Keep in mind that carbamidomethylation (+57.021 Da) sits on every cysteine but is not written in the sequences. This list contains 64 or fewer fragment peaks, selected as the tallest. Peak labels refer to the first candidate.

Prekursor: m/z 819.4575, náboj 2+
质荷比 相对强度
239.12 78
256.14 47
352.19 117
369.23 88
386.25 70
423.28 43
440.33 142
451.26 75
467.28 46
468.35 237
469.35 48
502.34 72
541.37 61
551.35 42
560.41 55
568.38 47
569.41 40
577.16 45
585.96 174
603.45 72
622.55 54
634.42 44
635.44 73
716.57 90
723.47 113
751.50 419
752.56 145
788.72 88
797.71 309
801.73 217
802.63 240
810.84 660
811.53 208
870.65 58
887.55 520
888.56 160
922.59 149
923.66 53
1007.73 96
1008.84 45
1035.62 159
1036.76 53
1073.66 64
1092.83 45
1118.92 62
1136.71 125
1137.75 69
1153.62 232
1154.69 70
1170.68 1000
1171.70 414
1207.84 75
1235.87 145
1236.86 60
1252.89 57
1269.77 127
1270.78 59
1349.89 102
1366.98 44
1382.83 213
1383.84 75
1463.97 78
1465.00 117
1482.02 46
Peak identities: 502.34 (y4), 603.45 (y5 +T), 716.57 (y6 +I), 887.55 (y8 +GN), 1073.66 (y10 +GE), 1170.68 (y11 +P), 585.96 (y11²⁺), 1269.77 (y12 +V), 635.44 (y12²⁺), 1382.83 (y13 +L), 256.14 (b2 +VR), 369.23 (b3 +L), 468.35 (b4 +V), 622.55 (b6 +PG), 751.50 (b7 +E), 922.59 (b9 +GN), 1035.62 (b10 +I), 1136.71 (b11 +T), 1235.87 (b12 +V), 1349.89 (b13 +N), 1463.97 (b14 +N), 386.25 (y3-NH3), 870.65 (y8-NH3), 1153.62 (y11-NH3), 239.12 (b2-NH3), 352.19 (b3-NH3), 451.26 (b4-NH3), 440.33 (a4), 1007.73 (a10), 1207.84 (a12), 723.47 (a7 or b14-H2O²⁺), 810.84 (precursor-H2O²⁺), 469.35 (b4 M+1), 752.56 (b7 M+1), 888.56 (y8 M+1), 923.66 (b9 M+1), 1036.76 (b10 M+1), 1137.75 (b11 M+1), 1154.69 (y11-NH3 M+1), 1171.70 (y11 M+1), 1236.86 (b12 M+1), 1270.78 (y12 M+1), 1383.84 (y13 M+1)
Hits:
1) VRLVPGEGNITVNNR | confident
Precursor mass error: -0.3 ppm
Cleavages seen: 12 of 14
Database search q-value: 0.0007
Taxon: Staphylococcus aureus
Order not shown by the fragments: V1-R2, G8-N9

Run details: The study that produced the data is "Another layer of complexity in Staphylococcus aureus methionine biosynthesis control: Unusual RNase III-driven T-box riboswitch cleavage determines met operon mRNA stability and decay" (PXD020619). Sample from Staphylococcus aureus subsp. aureus str. Newman. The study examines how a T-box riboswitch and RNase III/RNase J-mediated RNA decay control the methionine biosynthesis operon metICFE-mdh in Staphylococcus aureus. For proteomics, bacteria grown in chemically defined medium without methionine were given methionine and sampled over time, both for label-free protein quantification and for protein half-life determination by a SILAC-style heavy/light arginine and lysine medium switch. Experimental condition: strain: Newman; material: cells; medium: chemically defined medium without methionine; treatment: methionine addition after methionine deprivation; dose: 10 mM methionine. Digestion of the proteins employed trypsin. Low-resolution MS/MS; allow 0.5 m/z on fragment masses.